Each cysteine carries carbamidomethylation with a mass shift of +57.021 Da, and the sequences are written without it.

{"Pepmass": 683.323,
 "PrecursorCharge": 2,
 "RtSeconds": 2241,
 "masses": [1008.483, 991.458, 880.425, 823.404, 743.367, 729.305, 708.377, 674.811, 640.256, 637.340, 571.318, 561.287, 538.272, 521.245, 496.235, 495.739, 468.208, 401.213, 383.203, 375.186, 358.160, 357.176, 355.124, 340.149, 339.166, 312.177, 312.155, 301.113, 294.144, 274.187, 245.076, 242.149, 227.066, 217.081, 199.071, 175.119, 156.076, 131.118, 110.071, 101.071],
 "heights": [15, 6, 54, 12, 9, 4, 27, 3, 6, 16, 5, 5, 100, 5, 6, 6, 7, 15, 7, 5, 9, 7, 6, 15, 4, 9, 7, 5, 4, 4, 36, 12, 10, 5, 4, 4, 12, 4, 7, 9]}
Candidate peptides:
1. EDLQGDAVPERH [99%]
Chemical formula: C56H88N18O22
Calculated monoisotopic mass: 1364.6321 Da
Intensity explained: 85%
Cleavages seen: 9 of 11
Precursor neutral mass: 1364.631 Da
Cleavage: one end was not made by the enzyme
Peak annotations:
m/z 101.071: immonium Q
m/z 110.071: immonium H
m/z 156.076: y1
m/z 217.081: a2
m/z 227.066: b2-18
m/z 242.149: internal LQ
m/z 245.076: b2
m/z 301.113: internal QGD
m/z 312.177: y2
m/z 340.149: b3-18
m/z 357.176: internal DLQ
m/z 358.160: b3
m/z 383.203: internal PER
m/z 468.208: b4-18
m/z 495.739: y9-18^2
m/z 496.235: y9-17^2
m/z 521.245: y4-17
m/z 538.272: y4
m/z 561.287: y10^2
m/z 637.340: y5
m/z 640.256: b6-18
m/z 674.811: precursor-17^2
m/z 708.377: y6
m/z 729.305: b7
m/z 823.404: y7
m/z 880.425: y8
m/z 991.458: y9-17
m/z 1008.483: y9

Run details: Organism of origin: Equus caballus. Conditions of this sample: material: pregnant mare serum gonadotropin product; product: company D. The digest was prepared with trypsin. Run on Q Exactive.